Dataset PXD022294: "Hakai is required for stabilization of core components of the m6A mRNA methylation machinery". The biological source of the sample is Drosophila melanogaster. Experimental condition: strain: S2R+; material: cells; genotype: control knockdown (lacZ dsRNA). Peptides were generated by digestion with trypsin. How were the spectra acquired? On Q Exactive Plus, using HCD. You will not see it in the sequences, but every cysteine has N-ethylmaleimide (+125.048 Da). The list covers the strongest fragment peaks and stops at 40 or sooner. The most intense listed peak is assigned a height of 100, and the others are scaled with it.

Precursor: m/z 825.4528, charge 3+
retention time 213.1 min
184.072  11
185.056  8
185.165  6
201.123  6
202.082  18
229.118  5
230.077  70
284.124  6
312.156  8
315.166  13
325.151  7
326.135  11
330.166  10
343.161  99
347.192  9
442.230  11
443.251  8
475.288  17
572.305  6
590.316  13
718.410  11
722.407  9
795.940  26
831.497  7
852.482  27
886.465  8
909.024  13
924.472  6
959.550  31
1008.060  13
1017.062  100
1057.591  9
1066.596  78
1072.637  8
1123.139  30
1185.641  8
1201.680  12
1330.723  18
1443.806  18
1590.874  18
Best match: NDLVDTLLFLEEIQIKDKAEK
P(correct): 0.99
Other possibilities: none
Mods: none
Calculated monoisotopic mass: 2473.3316 Da
Error: +2.0 ppm
Bonds covered: 16 of 20
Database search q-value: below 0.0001
Source protein: N-terminal kinase-like protein (yata, Q9VAH7)
Protein positions: 270-290
Protein's organism: Drosophila melanogaster
Labelled peaks:
- y3, 347.192
- y4, 475.288
- y5, 590.316
- y6, 718.410
- y7, 831.497
- y8, 959.550
- y9, 1072.637
- y10, 1201.680
- y11, 1330.723
- y12, 1443.806
- y12++, 722.407
- y13, 1590.874
- y13++, 795.940
- y14++, 852.482
- y15++, 909.024
- y17++, 1017.062
- y18++, 1066.596
- y19++, 1123.139
- b2, 230.077
- b3, 343.161
- b4, 442.230
- y3-NH3, 330.166
- y5-H2O, 572.305
- y17-H2O++, 1008.060
- y18-H2O++, 1057.591
- b3-H2O, 325.151
- b3-NH3, 326.135
- a2, 202.082
- a3, 315.166
- internal DL-CO, 201.123
- internal DL, 229.118
- internal DTLL, 443.251